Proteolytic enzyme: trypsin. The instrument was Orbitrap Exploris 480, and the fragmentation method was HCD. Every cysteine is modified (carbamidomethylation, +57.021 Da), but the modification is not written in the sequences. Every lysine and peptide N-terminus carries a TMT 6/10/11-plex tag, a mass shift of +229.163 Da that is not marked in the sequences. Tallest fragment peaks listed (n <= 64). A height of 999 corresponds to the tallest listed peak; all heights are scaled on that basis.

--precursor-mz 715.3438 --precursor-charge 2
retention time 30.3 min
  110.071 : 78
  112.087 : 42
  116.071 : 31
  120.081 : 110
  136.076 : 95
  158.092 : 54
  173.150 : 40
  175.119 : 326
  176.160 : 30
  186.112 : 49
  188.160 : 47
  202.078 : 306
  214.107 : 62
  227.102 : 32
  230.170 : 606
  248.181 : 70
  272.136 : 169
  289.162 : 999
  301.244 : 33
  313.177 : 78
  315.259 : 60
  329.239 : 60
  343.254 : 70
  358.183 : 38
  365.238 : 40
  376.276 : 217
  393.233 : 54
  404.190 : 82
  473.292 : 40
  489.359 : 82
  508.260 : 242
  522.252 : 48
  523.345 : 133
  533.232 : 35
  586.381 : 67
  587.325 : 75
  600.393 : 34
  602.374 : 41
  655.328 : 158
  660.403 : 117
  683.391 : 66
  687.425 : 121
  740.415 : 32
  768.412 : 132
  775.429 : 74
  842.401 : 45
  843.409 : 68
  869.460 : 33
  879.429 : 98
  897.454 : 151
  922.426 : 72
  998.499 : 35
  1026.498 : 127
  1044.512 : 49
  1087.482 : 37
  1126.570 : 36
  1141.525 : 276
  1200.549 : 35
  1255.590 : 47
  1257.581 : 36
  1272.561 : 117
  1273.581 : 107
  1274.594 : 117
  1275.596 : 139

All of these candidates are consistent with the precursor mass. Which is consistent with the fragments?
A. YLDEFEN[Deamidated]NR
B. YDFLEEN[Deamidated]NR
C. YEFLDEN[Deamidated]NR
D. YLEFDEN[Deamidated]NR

Answer: B (YDFLEEN[Deamidated]NR). A count of matched b and y ions gives 9 for A, 12 for B, 9 for C and 9 for D.

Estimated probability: 0.99
Fragment matches: 175.119 = y1; 289.162 = y2; 404.190 = y3; 533.232 = y4; 922.426 = y7; 393.233 = b1; 508.260 = b2; 655.328 = b3; 768.412 = b4; 897.454 = b5; 1026.498 = b6; 1141.525 = b7; 158.092 = y1-17; 272.136 = y2-17; 365.238 = a1; 740.415 = a4; 869.460 = a5; 998.499 = a6; 112.087 = immonium R-17; 120.081 = immonium F; 136.076 = immonium Y; 230.170 = whole tag